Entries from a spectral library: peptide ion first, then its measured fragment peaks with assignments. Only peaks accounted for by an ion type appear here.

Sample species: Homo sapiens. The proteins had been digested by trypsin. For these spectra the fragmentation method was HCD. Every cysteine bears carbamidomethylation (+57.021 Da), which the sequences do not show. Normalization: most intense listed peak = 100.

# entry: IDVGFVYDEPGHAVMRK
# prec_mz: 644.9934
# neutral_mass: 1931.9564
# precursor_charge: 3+
mz | intensity | annotation
102.0552 | 23 | imm E
110.0716 | 78 | imm H
120.0810 | 94 | imm F
129.1024 | 48 | y1-H2O
130.0863 | 37 | y1-NH3
136.0755 | 35 | imm Y
147.1128 | 47 | y1
201.1233 | 60 | a2
229.1182 | 100 | b2
272.1238 | 18 | internal DVG
304.1662 | 36 | internal VGF
448.2532 | 31 | y8++
503.7684 | 25 | y9-H2O++
512.7699 | 18 | y9++
570.2788 | 17 | y10++
604.3582 | 20 | y5
651.8160 | 72 | y11++
701.3442 | 45 | y12++
774.8832 | 21 | y13++
803.4001 | 53 | y14++
803.8972 | 62 | y14++ isotope
852.9317 | 25 | y15++
853.4342 | 44 | y15++ isotope
895.4922 | 74 | y8
910.4364 | 18 | y16++
910.9358 | 23 | y16++ isotope
1024.5197 | 20 | y9
1139.5452 | 18 | y10
1302.6155 | 19 | y11
Conf.: very strong, 99%

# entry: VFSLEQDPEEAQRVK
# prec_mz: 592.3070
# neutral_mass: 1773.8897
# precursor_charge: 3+
mz | intensity | annotation
101.0711 | 14 | imm Q
102.0552 | 25 | imm E
120.0811 | 100 | imm F
129.1026 | 34 | y1-H2O
130.0863 | 21 | y1-NH3
147.1126 | 38 | y1
219.1489 | 69 | a2
246.1793 | 6 | y2
247.1448 | 22 | b2
478.7635 | 24 | y8++
664.8226 | 18 | y11++
721.3732 | 18 | y12++
764.8824 | 53 | y13++
765.3858 | 56 | y13++ isotope
838.4044 | 15 | y14++
956.5158 | 52 | y8
1071.5376 | 6 | y9
Conf.: very strong, 99%

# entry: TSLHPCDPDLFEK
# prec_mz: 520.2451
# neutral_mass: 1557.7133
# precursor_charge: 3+
mz | intensity | annotation
102.0554 | 23 | imm E
110.0715 | 100 | imm H
120.0810 | 62 | imm F
129.1023 | 56 | y1-H2O
130.0864 | 40 | y1-NH3
147.1127 | 67 | y1
161.0921 | 47 | a2
173.1286 | 53 | internal SL-CO
189.0870 | 31 | b2
201.1232 | 37 | internal SL
213.0866 | 17 | internal DP
223.1551 | 14 | internal LH-CO
251.1500 | 48 | internal LH
258.0895 | 10 | internal PC
258.1428 | 21 | y2-H2O
276.1542 | 25 | y2
320.1710 | 22 | internal SLH-H2O
326.1713 | 8 | y5++
338.1815 | 36 | internal SLH
373.1167 | 26 | internal PCD
374.6970 | 27 | y6++
411.2333 | 10 | a4
423.2245 | 20 | y3
439.2304 | 14 | b4
536.3084 | 29 | y4
560.7525 | 27 | y9++
602.2805 | 9 | internal PDLFE
620.2764 | 12 | y10-H2O++
629.2844 | 21 | y10++
651.3349 | 17 | y5
698.2822 | 8 | internal PCDPDL
729.3358 | 28 | y12++
748.3865 | 59 | y6
863.4162 | 14 | y7
1120.4968 | 60 | y9
Conf.: very strong, 99%

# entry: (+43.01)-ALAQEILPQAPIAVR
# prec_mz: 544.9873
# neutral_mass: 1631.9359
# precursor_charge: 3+
mz | intensity | annotation
102.0552 | 4 | imm E
112.0871 | 6 | imm R-NH3
157.1088 | 2 | y1-H2O
158.0924 | 7 | y1-NH3
175.1189 | 100 | y1
200.1387 | 5 | a2
228.1340 | 11 | b2
271.1752 | 9 | a3
278.1829 | 2 | y5++
297.1553 | 2 | internal PQA
299.1707 | 4 | b3
329.1457 | 2 | internal AQE
345.2260 | 2 | y3
426.2590 | 4 | y8++
555.3623 | 11 | y5
556.2705 | 5 | b5
626.3941 | 5 | y6
754.4605 | 2 | y7
851.5098 | 17 | y8
Conf.: very strong, 99%